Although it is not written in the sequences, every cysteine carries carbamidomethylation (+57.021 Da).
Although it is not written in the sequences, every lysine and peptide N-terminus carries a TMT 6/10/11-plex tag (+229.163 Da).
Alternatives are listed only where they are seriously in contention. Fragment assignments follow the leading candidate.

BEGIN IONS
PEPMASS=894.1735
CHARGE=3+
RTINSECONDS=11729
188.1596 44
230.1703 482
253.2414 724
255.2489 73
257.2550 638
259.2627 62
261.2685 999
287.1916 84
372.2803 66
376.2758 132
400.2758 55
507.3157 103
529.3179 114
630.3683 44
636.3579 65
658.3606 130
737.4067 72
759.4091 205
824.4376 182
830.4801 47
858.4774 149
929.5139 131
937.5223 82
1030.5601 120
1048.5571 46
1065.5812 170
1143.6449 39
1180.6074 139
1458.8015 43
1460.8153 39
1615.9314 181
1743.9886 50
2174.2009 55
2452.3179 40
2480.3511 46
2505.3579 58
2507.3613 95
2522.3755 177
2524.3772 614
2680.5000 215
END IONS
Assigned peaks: tag ion at 230.1703; prec at 2680.5000; b5 at 759.4091; y5 at 824.4376; b11 at 1615.9314; y7 at 1065.5812; b6 at 858.4774; y8 at 1180.6074; y1 at 376.2758; b7 at 929.5139; b4 at 658.3606; b8 at 1030.5601; b3 at 529.3179; y2 at 507.3157; b1 at 287.1916; y6 at 937.5223; y4 at 737.4067; a2 at 372.2803; y3 at 636.3579; b2 at 400.2758; b16 at 2174.2009; b12 at 1743.9886; a6 at 830.4801; y7-NH3 at 1048.5571; a4 at 630.3683; b9 at 1143.6449
Rank 1: GLEETVATLKDQLSTEMK
Confidence in the match: confident
Could also be: n/a
Calculated monoisotopic mass: 2679.4973 Da
Explained intensity: 46%
Bond coverage: 17 of 17
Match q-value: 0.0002
Stretches of unproven order: none

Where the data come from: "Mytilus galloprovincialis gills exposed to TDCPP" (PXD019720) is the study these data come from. The material is from Mytilus galloprovincialis. Sample conditions: run type: fraction series; material: gills; mixed conditions: control, solvent control (acetone) and TDCPP 10 µg/L at 7 and 28 days; extract: high pH reversed-phase peptide fraction; fraction: fraction 7. Proteins were cut into peptides with trypsin. Which instrument? LTQ Orbitrap Elite.